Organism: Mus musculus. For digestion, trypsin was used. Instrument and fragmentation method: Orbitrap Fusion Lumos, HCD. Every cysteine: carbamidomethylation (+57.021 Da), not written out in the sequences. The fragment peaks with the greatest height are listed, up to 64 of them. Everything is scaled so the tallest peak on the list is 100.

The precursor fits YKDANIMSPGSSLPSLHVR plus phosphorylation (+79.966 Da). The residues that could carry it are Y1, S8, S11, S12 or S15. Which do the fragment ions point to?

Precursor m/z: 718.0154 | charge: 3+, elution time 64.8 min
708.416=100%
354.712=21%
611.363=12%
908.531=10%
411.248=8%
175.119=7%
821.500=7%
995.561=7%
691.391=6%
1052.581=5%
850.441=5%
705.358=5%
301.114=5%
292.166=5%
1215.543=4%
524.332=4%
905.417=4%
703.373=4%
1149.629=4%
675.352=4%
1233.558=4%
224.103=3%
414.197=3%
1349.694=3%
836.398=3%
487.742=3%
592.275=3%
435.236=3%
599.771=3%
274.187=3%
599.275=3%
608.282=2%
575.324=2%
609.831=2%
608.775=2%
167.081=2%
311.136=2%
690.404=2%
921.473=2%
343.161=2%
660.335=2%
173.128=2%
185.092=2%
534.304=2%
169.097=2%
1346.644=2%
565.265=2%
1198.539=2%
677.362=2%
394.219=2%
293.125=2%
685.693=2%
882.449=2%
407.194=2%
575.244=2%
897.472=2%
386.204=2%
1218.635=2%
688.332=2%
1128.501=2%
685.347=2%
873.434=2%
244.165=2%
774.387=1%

YKDANIMS[Phospho]PGSSLPSLHVR, with S8 as the site. It is S8, and not S11, that fits y9 at 995.561, y10 at 1052.581 and y11 at 1149.629. Putting the modification on S8 matches y8 at 908.531, y9 at 995.561 and y10 at 1052.581; putting it on S12 does not. Supporting ion data: b2 at 292.166, b6 at 705.358 and b7 at 836.398. Fit: S8, not Y1.

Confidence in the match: confident, 99%
Fragment matches: 175.119 [y1], 274.187 [y2], 411.248 [y3], 524.332 [y4], 611.363 [y5], 708.416 [y6], 354.712 [y6++], 821.500 [y7], 908.531 [y8], 995.561 [y9], 1052.581 [y10], 1149.629 [y11], 575.324 [y11++], 873.434 [y16++], 292.166 [b2], 407.194 [b3], 592.275 [b5], 705.358 [b6], 836.398 [b7], 394.219 [y3-NH3], 690.404 [y6-H2O], 691.391 [y6-NH3], 609.831 [y12-H3PO4++], 1349.694 [y13-H3PO4], 675.352 [y13-H3PO4++], 575.244 [b5-NH3], 688.332 [b6-NH3], 905.417 [b8-H3PO4], 1233.558 [b12-H3PO4], 1346.644 [b13-H3PO4], 677.362 [a6], 685.347 [precursor-H3PO4+++], 167.081 [internal PS-H2O], 185.092 [internal PS], 301.114 [internal DAN], 414.197 [internal DANI], 435.236 [internal PSLH], 534.304 [internal PSLHV]